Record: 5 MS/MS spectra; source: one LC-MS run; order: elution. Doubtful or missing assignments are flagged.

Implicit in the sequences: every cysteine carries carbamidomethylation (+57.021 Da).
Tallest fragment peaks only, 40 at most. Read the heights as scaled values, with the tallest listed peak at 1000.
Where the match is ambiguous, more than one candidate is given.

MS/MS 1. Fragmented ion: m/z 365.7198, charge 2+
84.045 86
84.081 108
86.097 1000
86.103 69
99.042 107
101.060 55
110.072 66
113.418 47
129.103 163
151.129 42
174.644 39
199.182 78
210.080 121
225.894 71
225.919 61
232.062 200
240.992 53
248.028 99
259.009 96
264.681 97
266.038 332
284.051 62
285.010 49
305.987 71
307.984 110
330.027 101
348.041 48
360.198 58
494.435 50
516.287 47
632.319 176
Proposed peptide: KKGGNAR [35%]
What each peak is:
mz,ion
360.20,y(3)
84.08,K-17 immonium

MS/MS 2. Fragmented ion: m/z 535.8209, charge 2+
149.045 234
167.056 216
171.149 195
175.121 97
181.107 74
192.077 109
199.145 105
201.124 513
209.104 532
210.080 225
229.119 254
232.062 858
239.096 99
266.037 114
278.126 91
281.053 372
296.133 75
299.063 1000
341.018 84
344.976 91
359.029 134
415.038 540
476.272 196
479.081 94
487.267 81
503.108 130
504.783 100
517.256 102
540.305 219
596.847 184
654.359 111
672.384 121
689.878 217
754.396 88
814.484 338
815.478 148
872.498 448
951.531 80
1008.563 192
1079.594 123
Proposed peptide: VVSINVNGLR [45%]
What each peak is:
mz,ion
175.12,y(1)
672.38,y(6)
872.50,y(8)
199.15,b(2)
171.15,a(2)

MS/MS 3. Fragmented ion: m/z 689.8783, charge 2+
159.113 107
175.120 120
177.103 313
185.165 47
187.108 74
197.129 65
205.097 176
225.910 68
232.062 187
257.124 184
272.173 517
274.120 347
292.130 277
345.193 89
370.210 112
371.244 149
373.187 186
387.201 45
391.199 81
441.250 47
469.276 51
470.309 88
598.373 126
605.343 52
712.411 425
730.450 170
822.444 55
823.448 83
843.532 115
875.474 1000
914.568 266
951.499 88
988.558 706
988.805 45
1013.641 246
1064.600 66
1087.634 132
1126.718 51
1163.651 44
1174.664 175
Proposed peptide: no reliable match

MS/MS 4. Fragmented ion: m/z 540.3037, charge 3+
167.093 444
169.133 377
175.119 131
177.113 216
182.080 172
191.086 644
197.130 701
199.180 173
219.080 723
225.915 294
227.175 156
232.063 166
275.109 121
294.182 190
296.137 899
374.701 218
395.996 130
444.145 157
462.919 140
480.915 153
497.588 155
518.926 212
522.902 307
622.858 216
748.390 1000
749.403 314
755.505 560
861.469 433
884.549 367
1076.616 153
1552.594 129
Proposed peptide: none found

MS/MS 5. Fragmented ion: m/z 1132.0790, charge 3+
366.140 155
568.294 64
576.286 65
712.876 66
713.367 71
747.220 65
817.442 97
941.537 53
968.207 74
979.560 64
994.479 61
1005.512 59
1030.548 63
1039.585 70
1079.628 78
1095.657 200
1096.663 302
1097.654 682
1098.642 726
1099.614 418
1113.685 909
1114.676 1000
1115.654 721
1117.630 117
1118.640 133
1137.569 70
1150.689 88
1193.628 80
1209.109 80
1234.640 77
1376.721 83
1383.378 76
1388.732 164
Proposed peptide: not identified

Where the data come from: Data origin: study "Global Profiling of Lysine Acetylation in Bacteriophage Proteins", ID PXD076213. The study profiles lysine acetylation across the proteome of the Acinetobacter baumannii phage vB_AbaM_DLP3. It compares purified phage particles with phage-infected host cells sampled 15 minutes after infection, and tests several protein solubilisation methods (urea, RapiGest, deoxycholate) to improve coverage. SDS lysis with sonication, acetone precipitation, solubilisation in urea, RapiGest or deoxycholate, reduction and alkylation, trypsin digestion, C18 desalting, PTMScan acetyl-lysine immunoaffinity enrichment, LC-MS/MS on a Q Exactive HF. enzyme=trypsin. Peptides were fragmented with HCD and the spectra were recorded on Q Exactive HF.